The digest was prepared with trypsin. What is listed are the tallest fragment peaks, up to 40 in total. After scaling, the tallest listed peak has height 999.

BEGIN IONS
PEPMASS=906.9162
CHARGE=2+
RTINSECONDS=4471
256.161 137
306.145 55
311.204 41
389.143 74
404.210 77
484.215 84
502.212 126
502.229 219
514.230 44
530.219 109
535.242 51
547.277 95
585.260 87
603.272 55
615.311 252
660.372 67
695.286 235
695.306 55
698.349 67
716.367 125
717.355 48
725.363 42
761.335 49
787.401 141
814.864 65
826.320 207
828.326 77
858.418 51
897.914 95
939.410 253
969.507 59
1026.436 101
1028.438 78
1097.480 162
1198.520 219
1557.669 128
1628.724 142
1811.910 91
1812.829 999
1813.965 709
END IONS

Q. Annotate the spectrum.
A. 404.210 -> y3 | 535.242 -> y4 | 695.286 -> y5 | 826.320 -> y6 | 939.410 -> y7 | 1026.436 -> y8 | 1097.480 -> y9 | 1198.520 -> y10 | 1557.669 -> y13 | 1628.724 -> y14 | 814.864 -> y14++ | 256.161 -> b3 | 502.229 -> b5 | 615.311 -> b6 | 716.367 -> b7 | 787.401 -> b8 | 484.215 -> b5-H2O | 698.349 -> b7-H2O | 969.507 -> b10-H2O | 897.914 -> parent-H2O++ | 1812.829 -> parent

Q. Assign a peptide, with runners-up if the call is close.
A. LAAMDLTASIMC(cam)MEQK
ID confidence: 99%
Other contenders: none in contention